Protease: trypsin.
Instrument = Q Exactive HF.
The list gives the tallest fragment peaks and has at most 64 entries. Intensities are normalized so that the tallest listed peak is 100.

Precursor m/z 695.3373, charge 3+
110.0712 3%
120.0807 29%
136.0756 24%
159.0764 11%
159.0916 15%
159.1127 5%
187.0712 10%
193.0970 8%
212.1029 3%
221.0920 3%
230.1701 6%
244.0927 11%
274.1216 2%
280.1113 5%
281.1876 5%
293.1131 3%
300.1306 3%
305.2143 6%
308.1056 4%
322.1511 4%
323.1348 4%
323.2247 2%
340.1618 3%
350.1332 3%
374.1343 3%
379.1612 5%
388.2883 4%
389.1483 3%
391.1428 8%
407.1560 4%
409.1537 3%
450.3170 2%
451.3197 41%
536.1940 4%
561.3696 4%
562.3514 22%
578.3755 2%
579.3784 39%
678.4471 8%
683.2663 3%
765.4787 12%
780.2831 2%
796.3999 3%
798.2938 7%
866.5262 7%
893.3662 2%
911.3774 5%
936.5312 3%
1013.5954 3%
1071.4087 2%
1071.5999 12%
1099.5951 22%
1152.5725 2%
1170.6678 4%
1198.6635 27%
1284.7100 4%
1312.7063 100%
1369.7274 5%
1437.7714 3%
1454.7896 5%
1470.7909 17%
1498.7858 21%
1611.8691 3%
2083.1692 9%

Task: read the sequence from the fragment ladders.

The precursor has m/z 695.3373 and charge 3+, which gives a neutral mass of 2082.990 Da.

y series, C-terminal end first, starting from the mass of water plus a proton (19.018):
y1 451.3197: +432.3019 = K(+304.21)
y2 579.3784: +128.0587 = Q
y3 678.4471: +99.0687 = V
y4 765.4787: +87.0316 = S
y5 866.5262: +101.0475 = T
y6 1013.5954: +147.0692 = F
Whole peptide (MH+) minus the last y ion: 1070.40 = a gap that this step does not resolve

b series, N-terminal residue first, counted from a proton (1.007):
b 187.0712: +186.0639 = a gap (could be W, or A + D, or E + G, in either order)
b 244.0927: +57.0215 = G
b 407.1560: +163.0633 = Y
b 536.1940: +129.0380 = E
b 683.2663: +147.0723 = F
b 798.2938: +115.0275 = D
b 911.3774: +113.0836 = L/I
b 1071.4087: +160.0313 = C(+57.02)

Result: [186.0639]GYEFDLC(cam)FTSVQK(tmtpro), incomplete where a mass is shown. L is written for L/I.

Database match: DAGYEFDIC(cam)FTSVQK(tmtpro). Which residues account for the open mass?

- DA: calculated 186.064, observed 186.0639
Peptide mass: 2082.989 Da (calculated).

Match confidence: 99%
Ion assignments: 120.0807 Imm-F, 136.0756 Imm-Y, 159.0764 a2, 187.0712 b2, 193.0970 int. GY-CO, 221.0920 int. GY, 244.0927 b3, 274.1216 int. IC(cam), 280.1113 int. C(cam)F-CO, 293.1131 int. YE, 305.2143 tag ion, 308.1056 int. C(cam)F, 350.1332 int. GYE, 379.1612 a4, 389.1483 b4-H2O, 391.1428 int. C(cam)FT-H2O, 407.1560 b4, 409.1537 int. C(cam)FT, 451.3197 y1, 536.1940 b5, 561.3696 y2-H2O, 562.3514 y2-NH3, 579.3784 y2, 678.4471 y3, 683.2663 b6, 765.4787 y4, 780.2831 b7-H2O, 798.2938 b7, 866.5262 y5, 893.3662 b8-H2O, 911.3774 b8, 1013.5954 y6, 1071.4087 b9